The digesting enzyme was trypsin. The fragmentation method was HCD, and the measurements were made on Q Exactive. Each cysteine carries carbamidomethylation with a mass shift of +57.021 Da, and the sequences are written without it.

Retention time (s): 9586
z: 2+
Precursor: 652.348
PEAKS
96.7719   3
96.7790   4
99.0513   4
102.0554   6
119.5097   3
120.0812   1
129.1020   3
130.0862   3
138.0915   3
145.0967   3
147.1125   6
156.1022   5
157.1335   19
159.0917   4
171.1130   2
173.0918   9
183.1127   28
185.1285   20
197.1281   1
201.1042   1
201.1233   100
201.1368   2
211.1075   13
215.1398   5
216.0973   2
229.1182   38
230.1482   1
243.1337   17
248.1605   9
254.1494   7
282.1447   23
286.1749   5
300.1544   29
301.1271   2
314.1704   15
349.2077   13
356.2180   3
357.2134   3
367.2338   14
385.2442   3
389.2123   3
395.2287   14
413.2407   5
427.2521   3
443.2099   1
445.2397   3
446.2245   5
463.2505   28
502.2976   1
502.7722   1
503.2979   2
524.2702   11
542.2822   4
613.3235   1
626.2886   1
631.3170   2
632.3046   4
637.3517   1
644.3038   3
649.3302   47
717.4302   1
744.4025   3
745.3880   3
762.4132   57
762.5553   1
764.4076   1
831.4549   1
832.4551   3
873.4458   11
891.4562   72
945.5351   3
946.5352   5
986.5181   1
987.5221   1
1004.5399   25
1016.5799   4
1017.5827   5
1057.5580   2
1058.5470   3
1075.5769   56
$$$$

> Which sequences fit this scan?
EVALELWNTTK
Conf.: 99%
Other candidates: n/a

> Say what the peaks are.
a1 102.06; y1-H2O 129.10; y1-NH3 130.09; y1 147.11; int AL-CO 157.13; immonium W 159.09; int VA 171.11; int AL 185.13; a2 201.12; b2-H2O 211.11; int LE-CO 215.14; int NT 216.10; b2 229.12; y2-H2O 230.15; int LE 243.13; y2 248.16; b3-H2O 282.14; b3 300.15; int WN 301.13; int ALE 314.17; y3 349.21; int LEL 356.22; a4 385.24; b4-H2O 395.23; b4 413.24; int ALEL 427.25; y4-H2O 445.24; y4 463.25; y8²⁺ 502.77; b5-H2O 524.27; b5 542.28; y5-H2O 631.32; y5-NH3 632.30; b6-H2O 637.35; y5 649.33; y6-H2O 744.40; y6-NH3 745.39; y6 762.41; y7-H2O 873.45; y7 891.46; y8-NH3 987.52; y8 1004.54; y9-H2O 1057.56; y9-NH3 1058.55; y9 1075.58
Another precursor seems to contribute: TAIAIDTILNQK, 2+, precursor 650.88. Ions: b2 173.09; b3 286.17; b4 357.21; y3 389.21; y4 502.30; y7 831.45